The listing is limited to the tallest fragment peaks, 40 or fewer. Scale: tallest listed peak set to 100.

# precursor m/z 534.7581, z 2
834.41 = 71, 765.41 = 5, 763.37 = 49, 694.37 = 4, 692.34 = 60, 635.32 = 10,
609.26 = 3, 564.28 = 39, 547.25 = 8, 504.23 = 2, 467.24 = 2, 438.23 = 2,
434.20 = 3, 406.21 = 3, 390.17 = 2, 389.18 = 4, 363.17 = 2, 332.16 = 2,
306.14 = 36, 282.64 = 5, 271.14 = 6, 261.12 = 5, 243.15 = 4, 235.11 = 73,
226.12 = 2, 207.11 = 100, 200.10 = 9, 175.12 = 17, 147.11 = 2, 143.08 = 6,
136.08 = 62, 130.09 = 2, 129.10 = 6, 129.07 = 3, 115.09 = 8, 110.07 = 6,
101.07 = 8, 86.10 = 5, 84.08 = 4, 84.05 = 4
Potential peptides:
1) AYAAGAPYER (high, 99%)
Modifications: none
Chemical formula: C48H69N13O15
Calculated mass: 1067.5036 Da
Intensity explained: 92%
Cleavages seen: 6 of 9
Observed mass: 1067.502 Da
Residues the ladder does not order: A1-Y2, P7-E9
Peaks accounted for:
175.12	y(1)
564.28	y(4)
635.32	y(5)
692.34	y(6)
763.37	y(7)
834.41	y(8)
235.11	b(2)
306.14	b(3)
434.20	b(5)
547.25	y(4)-NH3
207.11	a(2)
406.21	a(5)
101.07	int(AG-CO)
115.09	int(AA-CO)
129.07	int(AG)
143.08	int(AA)
200.10	int(AAG)
226.12	int(GAP)
261.12	int(PY)
271.14	int(AAGA)
332.16	int(APY)
363.17	int(YAAG)
389.18	int(GAPY)
390.17	int(PYE)
84.05	E-H2O immonium
136.08	Y immonium

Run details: The sample material stems from Methylocystis hydrogenophila. Experimental condition: strain: SC2; material: cells. Digest: trypsin. For these measurements the instrument was Q Exactive.